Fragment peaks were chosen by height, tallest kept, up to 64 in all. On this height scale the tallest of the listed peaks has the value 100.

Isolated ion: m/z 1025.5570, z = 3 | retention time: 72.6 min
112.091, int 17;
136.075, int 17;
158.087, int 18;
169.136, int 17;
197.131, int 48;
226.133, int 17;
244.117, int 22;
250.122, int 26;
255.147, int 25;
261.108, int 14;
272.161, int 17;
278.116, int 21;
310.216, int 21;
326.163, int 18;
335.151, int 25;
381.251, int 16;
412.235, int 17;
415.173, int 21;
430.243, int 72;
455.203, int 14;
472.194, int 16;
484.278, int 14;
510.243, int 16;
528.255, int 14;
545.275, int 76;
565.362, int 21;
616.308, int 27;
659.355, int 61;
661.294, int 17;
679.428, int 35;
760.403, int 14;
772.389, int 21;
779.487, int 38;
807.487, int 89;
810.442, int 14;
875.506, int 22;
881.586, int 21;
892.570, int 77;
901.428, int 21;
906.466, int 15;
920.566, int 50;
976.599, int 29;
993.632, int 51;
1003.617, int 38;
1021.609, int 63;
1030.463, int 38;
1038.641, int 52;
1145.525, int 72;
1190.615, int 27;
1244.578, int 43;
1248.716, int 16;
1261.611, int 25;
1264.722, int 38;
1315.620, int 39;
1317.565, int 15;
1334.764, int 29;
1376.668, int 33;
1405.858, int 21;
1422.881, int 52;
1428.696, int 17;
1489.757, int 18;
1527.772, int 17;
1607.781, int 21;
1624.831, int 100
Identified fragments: y4 430.243, y5 545.275, y8 901.428, y9 1030.463, y10 1145.525, y11 1244.578, y12 1315.620, y13 1428.696, y14 1527.772, y15 1624.831, b6 679.428, b7 807.487, b8 920.566, b9 1021.609, b11 1264.722, y2-NH3 255.147, y4-H2O 412.235, y15-NH3 1607.781, b9-H2O 1003.617, b12-NH3 1334.764, a7 779.487, VP internal 197.131, PIV internal 310.216, PVLA internal 381.251
Candidates:
- RPIVVNQITKDSVPVLAVDEIQDDGTPR | firm, 99%
Formula: C133H224N38O45; Theoretical neutral mass: 3073.6408 Da; Intensity explained: 51%; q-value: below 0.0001; Protein match: Uncharacterized protein (Cgl0841, Q8NS41); Location: 14-41; Species: Corynebacterium glutamicum; Precursor neutral mass: 3073.649 Da; Residues whose order the peaks leave open: R1-N6, K10-D11, S12-V13, I21-D23, G25-R28

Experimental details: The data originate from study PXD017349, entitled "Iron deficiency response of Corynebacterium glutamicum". Biological source: Corynebacterium glutamicum ATCC 13032. Conditions of this sample: strain: ATCC 13032; genotype: wild type; material: cells; medium: glucose minimal medium; time: late exponential phase; treatment: regular iron; dose: 36 µM iron. The protease used was trypsin. What were the spectra measured on? TripleTOF 6600.